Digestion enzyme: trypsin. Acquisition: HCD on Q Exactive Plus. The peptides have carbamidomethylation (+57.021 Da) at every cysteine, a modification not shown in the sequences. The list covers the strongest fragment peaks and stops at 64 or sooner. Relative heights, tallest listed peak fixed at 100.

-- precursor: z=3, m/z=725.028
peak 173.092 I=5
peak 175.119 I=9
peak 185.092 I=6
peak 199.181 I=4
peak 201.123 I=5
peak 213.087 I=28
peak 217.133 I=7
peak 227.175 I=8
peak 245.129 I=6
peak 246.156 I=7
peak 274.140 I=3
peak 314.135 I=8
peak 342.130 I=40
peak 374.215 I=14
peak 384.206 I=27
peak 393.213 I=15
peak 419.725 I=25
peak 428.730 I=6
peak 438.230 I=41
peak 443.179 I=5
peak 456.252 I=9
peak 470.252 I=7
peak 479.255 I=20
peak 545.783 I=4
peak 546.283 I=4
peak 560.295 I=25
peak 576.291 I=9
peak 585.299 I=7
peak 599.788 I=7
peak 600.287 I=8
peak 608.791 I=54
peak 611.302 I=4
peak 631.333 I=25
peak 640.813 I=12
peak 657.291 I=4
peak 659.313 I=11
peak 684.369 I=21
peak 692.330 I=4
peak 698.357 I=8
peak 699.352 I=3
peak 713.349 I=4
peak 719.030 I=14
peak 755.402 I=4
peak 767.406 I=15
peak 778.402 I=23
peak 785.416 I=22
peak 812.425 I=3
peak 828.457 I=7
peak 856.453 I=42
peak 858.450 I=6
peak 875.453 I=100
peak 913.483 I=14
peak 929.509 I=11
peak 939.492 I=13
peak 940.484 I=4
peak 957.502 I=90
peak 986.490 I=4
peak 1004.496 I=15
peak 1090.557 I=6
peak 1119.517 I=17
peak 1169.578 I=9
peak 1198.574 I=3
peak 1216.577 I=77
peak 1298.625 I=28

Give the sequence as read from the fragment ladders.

In neutral form, the 3+ precursor at m/z 725.028 has a mass of 2172.062 Da.

y ladder, read from the C-terminal end, beginning with water plus a proton (19.018):
y1 175.119: +156.101 = R
y2 246.156: +71.037 = A
y3 374.215: +128.059 = Q
y4 560.295: +186.080 = W
y5 631.333: +71.038 = A
y6 778.402: +147.069 = F
y7 875.453: +97.051 = P
y8 1004.496: +129.043 = E
y9 1119.517: +115.021 = D
y10 1216.577: +97.060 = P
MH+ minus the last y ion: 956.49 = a gap, not read here

Series: b; read from: N-terminus; start: a proton (1.007):
b 585.299: +584.292 = a gap, not read here
b 684.369: +99.070 = V
b 785.416: +101.047 = T
b 856.453: +71.037 = A
b 957.502: +101.049 = T
b 1169.578: +212.076 = possibly D + P
b 1298.625: +129.047 = E

Result: [584.292 Da]VTATPDEPFAWQAR, incomplete where a mass is shown.

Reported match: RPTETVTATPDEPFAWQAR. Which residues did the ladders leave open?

RPTET weighs 584.292, for the gap of 584.292.
Total: 2172.060 Da calculated, 2172.062 Da from the precursor.

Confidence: 0.99
Assignments:
173.09 → int TA
175.12 → y1+
185.09 → int PD-CO
201.12 → int TV
213.09 → int PD
217.13 → int PF-CO
245.13 → int PF
246.16 → y2+
274.14 → int TAT
314.14 → int TPD
342.13 → int PDE
374.22 → y3+
384.21 → b7-H2O++
393.21 → b7++
419.73 → b8-H2O++
428.73 → b8++
438.23 → y7++
443.18 → int TPDE
470.25 → b9-H2O++
479.26 → b9++
560.30 → y4+
576.29 → b11-H2O++
585.30 → b5+
599.79 → y10-H2O++
600.29 → y10-H2O++ M+1
608.79 → y10++
631.33 → y5+
640.81 → b12-H2O++
657.29 → int PDEPFA
659.31 → y11++
684.37 → b6+
719.03 → parent-H2O+++
767.41 → b7-H2O+
778.40 → y6+
785.42 → b7+
828.46 → a8+
856.45 → b8+
875.45 → y7+
929.51 → a9+
939.49 → b9-H2O+
957.50 → b9+
986.49 → y8-H2O+
1004.50 → y8+
1119.52 → y9+
1169.58 → b11+
1198.57 → y10-H2O+
1216.58 → y10+
1298.63 → b12+